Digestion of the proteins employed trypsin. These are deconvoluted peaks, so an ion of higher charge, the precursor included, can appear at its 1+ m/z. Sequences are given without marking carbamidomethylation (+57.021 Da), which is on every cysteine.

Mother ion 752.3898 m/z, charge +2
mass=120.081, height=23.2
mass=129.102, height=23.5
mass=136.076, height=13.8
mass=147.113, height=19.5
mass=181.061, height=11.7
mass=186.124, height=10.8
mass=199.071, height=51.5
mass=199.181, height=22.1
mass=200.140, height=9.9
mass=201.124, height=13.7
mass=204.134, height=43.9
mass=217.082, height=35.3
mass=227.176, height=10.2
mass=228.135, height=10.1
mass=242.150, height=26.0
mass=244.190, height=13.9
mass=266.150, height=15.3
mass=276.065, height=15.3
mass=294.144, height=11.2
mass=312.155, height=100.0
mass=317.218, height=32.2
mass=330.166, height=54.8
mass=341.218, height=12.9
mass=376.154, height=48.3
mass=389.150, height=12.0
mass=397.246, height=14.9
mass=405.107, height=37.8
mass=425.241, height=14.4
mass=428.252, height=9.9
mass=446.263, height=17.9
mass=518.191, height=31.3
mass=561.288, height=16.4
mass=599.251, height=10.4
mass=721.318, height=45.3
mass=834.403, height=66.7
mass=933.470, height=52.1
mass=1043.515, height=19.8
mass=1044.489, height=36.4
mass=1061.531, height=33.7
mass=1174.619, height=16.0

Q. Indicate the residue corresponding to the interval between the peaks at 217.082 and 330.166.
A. A residue mass of 113.084, that of leucine or isoleucine (L/I), matches the observed gap of 113.084.

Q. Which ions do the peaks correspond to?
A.
147.113 → y1
204.134 → y2
317.218 → y3
446.263 → y4
561.288 → y5
721.318 → y6
834.403 → y7
933.470 → y8
1061.531 → y9
1174.619 → y10
217.082 → b2
330.166 → b3
129.102 → y1-H2O
186.124 → y2-H2O
428.252 → y4-H2O
1043.515 → y9-H2O
199.071 → b2-H2O
312.155 → b3-H2O
425.241 → b4-H2O
199.181 → internal LI-CO
200.140 → internal QV-CO
201.124 → internal SL
227.176 → internal LI
228.135 → internal QV
242.150 → internal IQ
276.065 → internal CD
341.218 → internal IQV
389.150 → internal LCD
405.107 → internal CDE
518.191 → internal LCDE

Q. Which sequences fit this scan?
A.
1) ESLIQVLCDEIGK, 0.99

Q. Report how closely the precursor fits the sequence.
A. The m/z calculates to 752.3898, so the error is 0.0 ppm.

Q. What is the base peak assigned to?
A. The peak at m/z 312.155 is b3-H2O: the first 3 residues (ESL), charge 1+ after loss of water.